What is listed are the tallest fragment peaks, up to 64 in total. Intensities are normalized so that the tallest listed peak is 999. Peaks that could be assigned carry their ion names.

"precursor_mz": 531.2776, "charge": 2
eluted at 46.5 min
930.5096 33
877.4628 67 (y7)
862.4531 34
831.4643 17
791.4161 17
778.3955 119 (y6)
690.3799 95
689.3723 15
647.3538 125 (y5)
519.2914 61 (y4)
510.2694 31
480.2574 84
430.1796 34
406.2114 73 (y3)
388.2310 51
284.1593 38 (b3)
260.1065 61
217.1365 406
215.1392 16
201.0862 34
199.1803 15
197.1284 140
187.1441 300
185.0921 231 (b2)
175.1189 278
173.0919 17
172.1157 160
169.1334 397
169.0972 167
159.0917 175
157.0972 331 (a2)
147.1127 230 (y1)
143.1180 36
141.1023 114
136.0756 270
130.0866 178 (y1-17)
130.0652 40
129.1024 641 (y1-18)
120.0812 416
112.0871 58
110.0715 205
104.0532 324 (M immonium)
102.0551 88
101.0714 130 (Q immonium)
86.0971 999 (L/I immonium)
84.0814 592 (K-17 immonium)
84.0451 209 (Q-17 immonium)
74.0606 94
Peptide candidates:
1. SPVMQLC[+57.0215]VK (prob. 99%)
PTMs: carbamidomethylation on C7
Elemental formula: C45H80N12O13S2
Mass error: -0.3 ppm
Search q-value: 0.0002
Measured neutral mass: 1060.541 Da

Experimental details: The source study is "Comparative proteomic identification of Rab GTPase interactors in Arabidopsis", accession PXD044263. The sample was taken from Arabidopsis thaliana. Recorded for this sample: strain: Col-0; material: roots; treatment: naphthyl acetic acid; dose: 5 µM; time: 3 days after treatment (17 days growth); medium: 0.3x Murashige and Skoog, 1% sucrose, liquid; extract: anti-GFP co-immunoprecipitation of crosslinked microsomes. The peptides result from digestion with trypsin. Instrument used: Q Exactive.